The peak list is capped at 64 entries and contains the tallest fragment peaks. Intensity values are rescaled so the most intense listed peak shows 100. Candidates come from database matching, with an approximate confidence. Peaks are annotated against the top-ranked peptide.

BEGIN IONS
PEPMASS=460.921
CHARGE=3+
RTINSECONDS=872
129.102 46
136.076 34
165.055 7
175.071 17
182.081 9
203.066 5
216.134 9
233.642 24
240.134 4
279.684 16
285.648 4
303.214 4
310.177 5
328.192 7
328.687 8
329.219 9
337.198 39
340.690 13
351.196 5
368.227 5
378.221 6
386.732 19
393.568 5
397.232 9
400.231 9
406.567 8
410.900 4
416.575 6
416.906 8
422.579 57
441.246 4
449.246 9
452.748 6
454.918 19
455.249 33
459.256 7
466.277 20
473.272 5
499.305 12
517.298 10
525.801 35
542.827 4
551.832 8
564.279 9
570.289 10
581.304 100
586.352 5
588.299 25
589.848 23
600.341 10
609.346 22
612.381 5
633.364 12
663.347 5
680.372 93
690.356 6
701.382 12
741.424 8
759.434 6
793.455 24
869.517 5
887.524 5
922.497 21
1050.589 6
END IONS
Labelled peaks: 182.08 -> y1, 310.18 -> y2, 466.28 -> y3, 233.64 -> y3 2+, 581.30 -> y4, 680.37 -> y5, 340.69 -> y5 2+, 793.46 -> y6, 397.23 -> y6 2+, 922.50 -> y7, 1050.59 -> y8, 525.80 -> y8 2+, 589.85 -> y9 2+, 393.57 -> y9 3+, 633.36 -> y10 2+, 422.58 -> y10 3+, 203.07 -> b2, 459.26 -> b4, 588.30 -> b5, 701.38 -> b6, 351.20 -> b6 2+, 600.34 -> b10 2+, 449.25 -> y3-NH3, 564.28 -> y4-NH3, 663.35 -> y5-NH3, 452.75 -> y7-H2O 2+, 441.25 -> b4-H2O, 570.29 -> b5-H2O, 285.65 -> b5-H2O 2+, 175.07 -> a2, 454.92 -> precursor-H2O 3+, 455.25 -> precursor-NH3 3+, 216.13 -> internal SK, 400.23 -> internal DRK, 473.27 -> internal SKKE, 136.08 -> imm. Y
Call: N[Deamidated]SKKEIVDRKY
Confidence: 0.99
Modified residues: deamidation on N1; Formula: C60H101N17O20; Theoretical neutral mass: 1379.7409 Da; Intensity explained: 70%; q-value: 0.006; From protein: Myelin-associated oligodendrocyte basic protein (MOBP, Q13875); Protein positions: 34-44; Species: Homo sapiens

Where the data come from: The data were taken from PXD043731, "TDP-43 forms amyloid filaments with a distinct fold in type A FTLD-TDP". organism=Homo sapiens. The digest was prepared with chymotrypsin. Instrument: Orbitrap Eclipse; fragmentation: HCD.